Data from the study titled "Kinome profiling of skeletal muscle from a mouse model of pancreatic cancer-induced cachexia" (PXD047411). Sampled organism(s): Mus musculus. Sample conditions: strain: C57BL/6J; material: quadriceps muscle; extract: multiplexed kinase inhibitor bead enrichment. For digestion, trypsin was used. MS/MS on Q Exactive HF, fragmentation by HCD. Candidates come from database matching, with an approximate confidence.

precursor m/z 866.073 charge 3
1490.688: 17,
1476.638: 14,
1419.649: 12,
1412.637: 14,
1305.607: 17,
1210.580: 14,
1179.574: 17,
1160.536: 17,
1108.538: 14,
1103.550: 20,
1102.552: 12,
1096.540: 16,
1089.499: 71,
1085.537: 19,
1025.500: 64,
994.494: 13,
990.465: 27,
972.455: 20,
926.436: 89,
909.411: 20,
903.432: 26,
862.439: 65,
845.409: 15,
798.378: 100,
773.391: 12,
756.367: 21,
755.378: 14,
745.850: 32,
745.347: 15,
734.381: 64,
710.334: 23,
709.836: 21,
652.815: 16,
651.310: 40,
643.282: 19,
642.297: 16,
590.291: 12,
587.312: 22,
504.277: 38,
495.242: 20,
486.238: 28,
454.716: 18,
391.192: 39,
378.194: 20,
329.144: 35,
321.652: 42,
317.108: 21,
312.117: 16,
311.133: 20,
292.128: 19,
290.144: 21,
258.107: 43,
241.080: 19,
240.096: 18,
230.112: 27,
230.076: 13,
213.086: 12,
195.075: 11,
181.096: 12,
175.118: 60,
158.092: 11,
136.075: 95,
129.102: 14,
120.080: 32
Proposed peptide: QEAPPHIFSISDNAYQFM(+15.99)LTDR
Match confidence: 99%
Also possible: none
Theoretical neutral mass: 2595.2064 Da
Bond coverage: 13 of 21
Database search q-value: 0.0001
Precursor neutral mass: 2595.197 Da
Residues whose order the peaks leave open: Q1-E2, P4-I7, F8-I10, S11-N13
Assignments:
mz,ion
175.12,y1
290.14,y2
391.19,y3
504.28,y4
651.31,y5
798.38,y6
926.44,y7
1089.50,y8
1160.54,y9
1476.64,y12
258.11,b2
329.14,b3
773.39,b7
158.09,y1-NH3
587.31,y5-CH4SO
734.38,y6-CH4SO
862.44,y7-CH4SO
909.41,y7-NH3
454.72,y7-H2O^2
1025.50,y8-CH4SO
1096.54,y9-CH4SO
1210.58,y10-CH4SO
1412.64,y12-CH4SO
240.10,b2-H2O
241.08,b2-NH3
311.13,b3-H2O
312.12,b3-NH3
642.30,b6-H2O
643.28,b6-NH3
321.65,b6-H2O^2
755.38,b7-H2O
756.37,b7-NH3
378.19,b7-H2O^2
903.43,b8-NH3
990.47,b9-NH3
495.24,b9-H2O^2
1103.55,b10-NH3
1305.61,b12-NH3
652.82,b12-H2O^2
1419.65,b13-NH3
709.84,b13-H2O^2
710.33,b13-NH3^2
1490.69,b14-NH3
745.35,b14-H2O^2
745.85,b14-NH3^2
230.11,a2
230.08,int(DN)
292.13,int(YQ)
317.11,int(SDN)
120.08,imm(F)
136.08,imm(Y)